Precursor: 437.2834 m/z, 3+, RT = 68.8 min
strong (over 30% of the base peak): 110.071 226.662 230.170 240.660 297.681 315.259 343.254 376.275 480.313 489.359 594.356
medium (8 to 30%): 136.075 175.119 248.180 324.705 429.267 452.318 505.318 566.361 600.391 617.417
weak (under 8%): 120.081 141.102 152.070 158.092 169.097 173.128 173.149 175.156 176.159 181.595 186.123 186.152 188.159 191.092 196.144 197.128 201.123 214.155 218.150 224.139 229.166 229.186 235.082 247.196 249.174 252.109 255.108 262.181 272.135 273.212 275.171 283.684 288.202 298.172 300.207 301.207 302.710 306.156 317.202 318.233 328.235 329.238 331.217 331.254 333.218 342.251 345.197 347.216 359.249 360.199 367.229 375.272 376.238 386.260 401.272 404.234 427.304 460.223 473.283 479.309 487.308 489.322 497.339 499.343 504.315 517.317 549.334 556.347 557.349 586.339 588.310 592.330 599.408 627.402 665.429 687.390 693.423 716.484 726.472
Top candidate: [+229.1629]-LHNVQIK[+229.1629]
Est. probability: 0.99
Modified residues: a TMT 6/10/11-plex tag on the N-terminus and a TMT 6/10/11-plex tag on K7
Formula: C54[13C]8H106N14[15N]2O14
Precursor mass error: +0.0 ppm
Share of listed intensity explained: 65%
Cleavages seen: 6 of 6
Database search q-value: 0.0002
Precursor neutral mass: 1308.828 Da
Order not fixed by the main ion series: none
Annotation: 376.28 (y1 +K[+229.1629]); 489.36 (y2 +I); 617.42 (y3 +Q); 716.48 (y4 +V); 343.25 (b1 +[+229.1629]-L); 480.31 (b2 +H); 240.66 (b2++); 594.36 (b3 +N); 297.68 (b3++); 693.42 (b4 +V); 347.22 (b4++); 359.25 (y1-NH3); 599.41 (y3-H2O); 600.39 (y3-NH3); 315.26 (a1); 452.32 (a2); 566.36 (a3); 665.43 (a4); 252.11 (int HN); 110.07 (H immonium); 230.17 (intact tag)

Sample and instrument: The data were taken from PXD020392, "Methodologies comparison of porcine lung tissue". The sample comes from Sus scrofa domesticus. Conditions of this sample: material: lung tissue; tmt mix: control and hydrogen sulfide inhalation lung samples; fraction: fraction 4. Enzyme: trypsin. The instrument was Orbitrap Fusion Lumos, and the fragmentation method was HCD.